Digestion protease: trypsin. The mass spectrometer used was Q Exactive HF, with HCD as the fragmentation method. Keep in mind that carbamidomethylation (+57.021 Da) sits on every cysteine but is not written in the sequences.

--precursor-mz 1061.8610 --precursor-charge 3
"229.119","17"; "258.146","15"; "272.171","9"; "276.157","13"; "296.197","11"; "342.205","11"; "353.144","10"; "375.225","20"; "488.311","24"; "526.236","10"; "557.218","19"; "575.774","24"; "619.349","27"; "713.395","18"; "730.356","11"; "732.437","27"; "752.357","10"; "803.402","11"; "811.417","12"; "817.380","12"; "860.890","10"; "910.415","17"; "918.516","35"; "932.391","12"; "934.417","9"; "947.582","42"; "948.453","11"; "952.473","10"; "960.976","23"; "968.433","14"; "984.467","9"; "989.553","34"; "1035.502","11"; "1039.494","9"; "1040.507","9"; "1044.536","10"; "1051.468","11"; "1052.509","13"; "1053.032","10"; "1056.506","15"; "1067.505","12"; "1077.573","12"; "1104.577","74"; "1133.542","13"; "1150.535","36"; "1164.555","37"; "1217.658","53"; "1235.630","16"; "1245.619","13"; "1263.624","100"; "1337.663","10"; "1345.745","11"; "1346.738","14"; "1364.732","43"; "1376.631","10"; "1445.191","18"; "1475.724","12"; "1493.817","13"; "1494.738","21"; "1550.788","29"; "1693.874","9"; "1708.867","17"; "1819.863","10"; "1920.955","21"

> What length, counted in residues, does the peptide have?
29 amino acid residues.

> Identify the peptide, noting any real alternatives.
VPVSEGLEHSDLPDGTGEFLDAWLMLVEK
Estimated confidence: almost certain

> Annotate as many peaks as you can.
- 1263.624: b12+
- 1104.577: y9+
- 1217.658: y10+
- 1364.732: y11+
- 1150.535: b11+
- 918.516: y7+
- 989.553: y8+
- 1550.788: y13+
- 732.437: y6+
- 619.349: y5+
- 488.311: y4+
- 575.774: b11++
- 960.976: y17++
- 1920.955: y17+
- 375.225: y3+
- 557.218: int. PDGTGE
- 910.415: b18++
- 229.119: int. DL
- 1708.867: y15+
- 1235.630: a12+
- 258.146: y2-H2O+
- 1346.738: y11-H2O+
- 276.157: y2+
- 1133.542: b22++
- 1245.619: b12-H2O+
- 811.417: b8+
- 1475.724: b14+
- 817.380: b16++
- 296.197: b3+
- 1035.502: b10+
- 342.205: int. LVE
- 1819.863: b18+
- 952.473: y17-NH3++
- 1040.507: b20++